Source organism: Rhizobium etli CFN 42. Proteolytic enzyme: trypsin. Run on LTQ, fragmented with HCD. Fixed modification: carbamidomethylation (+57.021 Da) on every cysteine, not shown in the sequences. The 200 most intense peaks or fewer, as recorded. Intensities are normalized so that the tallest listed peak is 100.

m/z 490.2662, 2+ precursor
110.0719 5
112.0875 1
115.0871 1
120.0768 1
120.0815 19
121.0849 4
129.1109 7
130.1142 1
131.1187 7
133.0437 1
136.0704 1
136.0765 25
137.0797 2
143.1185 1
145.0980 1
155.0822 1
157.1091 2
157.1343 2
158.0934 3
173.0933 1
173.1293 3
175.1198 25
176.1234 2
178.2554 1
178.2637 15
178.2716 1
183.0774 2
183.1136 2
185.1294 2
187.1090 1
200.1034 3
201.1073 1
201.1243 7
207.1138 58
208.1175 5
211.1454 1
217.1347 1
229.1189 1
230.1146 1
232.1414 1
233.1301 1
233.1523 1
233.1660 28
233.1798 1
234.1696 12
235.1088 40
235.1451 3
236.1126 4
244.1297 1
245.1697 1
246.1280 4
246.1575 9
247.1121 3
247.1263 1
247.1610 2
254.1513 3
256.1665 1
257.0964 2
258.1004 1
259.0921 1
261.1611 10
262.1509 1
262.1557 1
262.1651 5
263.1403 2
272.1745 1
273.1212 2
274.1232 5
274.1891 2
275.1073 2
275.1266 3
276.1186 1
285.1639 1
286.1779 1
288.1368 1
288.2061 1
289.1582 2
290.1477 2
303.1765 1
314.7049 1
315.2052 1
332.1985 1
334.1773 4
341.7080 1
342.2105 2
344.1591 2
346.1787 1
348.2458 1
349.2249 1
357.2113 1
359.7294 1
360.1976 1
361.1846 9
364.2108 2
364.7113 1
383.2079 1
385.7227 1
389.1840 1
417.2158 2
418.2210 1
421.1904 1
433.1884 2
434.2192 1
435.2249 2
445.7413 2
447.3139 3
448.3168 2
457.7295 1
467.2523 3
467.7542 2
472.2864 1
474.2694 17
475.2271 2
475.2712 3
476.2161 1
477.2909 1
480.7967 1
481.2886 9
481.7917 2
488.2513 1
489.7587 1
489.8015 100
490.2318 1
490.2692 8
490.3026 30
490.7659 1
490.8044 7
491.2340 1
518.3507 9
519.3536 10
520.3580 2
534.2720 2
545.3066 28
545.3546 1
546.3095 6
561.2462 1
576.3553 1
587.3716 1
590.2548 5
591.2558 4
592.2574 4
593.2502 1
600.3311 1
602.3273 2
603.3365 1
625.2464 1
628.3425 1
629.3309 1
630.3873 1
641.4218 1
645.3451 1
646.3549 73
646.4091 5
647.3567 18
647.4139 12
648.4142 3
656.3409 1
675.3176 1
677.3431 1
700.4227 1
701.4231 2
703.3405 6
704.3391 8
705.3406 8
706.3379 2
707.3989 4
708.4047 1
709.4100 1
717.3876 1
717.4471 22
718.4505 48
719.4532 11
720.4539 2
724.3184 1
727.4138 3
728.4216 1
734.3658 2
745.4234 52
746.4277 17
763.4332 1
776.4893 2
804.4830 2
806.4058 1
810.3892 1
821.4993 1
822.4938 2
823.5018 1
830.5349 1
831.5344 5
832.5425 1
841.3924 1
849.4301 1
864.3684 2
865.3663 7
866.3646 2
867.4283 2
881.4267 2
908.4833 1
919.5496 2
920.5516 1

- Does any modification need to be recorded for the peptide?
  No modification to report.

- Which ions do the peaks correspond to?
  - 175.1198: y1
- 290.1477: y2
- 361.1846: y3
- 474.2694: y4
- 545.3066: y5
- 646.3549: y6
- 745.4234: y7
- 908.4833: y8
- 235.1088: b2
- 334.1773: b3
- 435.2249: b4
- 157.1091: y1-H2O
- 158.0934: y1-NH3
- 273.1212: y2-NH3
- 344.1591: y3-NH3
- 628.3425: y6-H2O
- 629.3309: y6-NH3
- 727.4138: y7-H2O
- 364.2108: y7-H2O^2+
- 445.7413: y8-H2O^2+
- 417.2158: b4-H2O
- 488.2513: b5-H2O
- 207.1138: a2
- 490.2692: precursor^2+
- 145.0980: TA-CO internal
- 155.0822: TA-H2O internal
- 157.1343: AL-CO internal
- 173.0933: TA internal
- 173.1293: VT-CO internal
- 183.1136: VT-H2O internal
- 185.1294: AL internal
- 201.1243: VT internal
- 235.1451: YV-CO internal
- 256.1665: ALA internal
- 263.1403: YV internal
- 286.1779: TAL internal
- 112.0875: R-NH3 immonium
- 136.0765: Y immonium
- 137.0797: Y immonium iso1
- 176.1234: y1 iso1
- 208.1175: a2 iso1
- 236.1126: b2 iso1
- 364.7113: y7-H2O^2+ iso1
- 475.2712: y4 iso1
- 546.3095: y5 iso1
- 647.3567: y6 iso1
- 728.4216: y7-H2O iso1
- 746.4277: y7 iso1

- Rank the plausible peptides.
  1. AYVTALADR [firm, 99%]

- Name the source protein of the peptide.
  Bifunctional NAD(P)H-hydrate repair enzyme (nnrE, Q2K8E8), residues 317 to 325.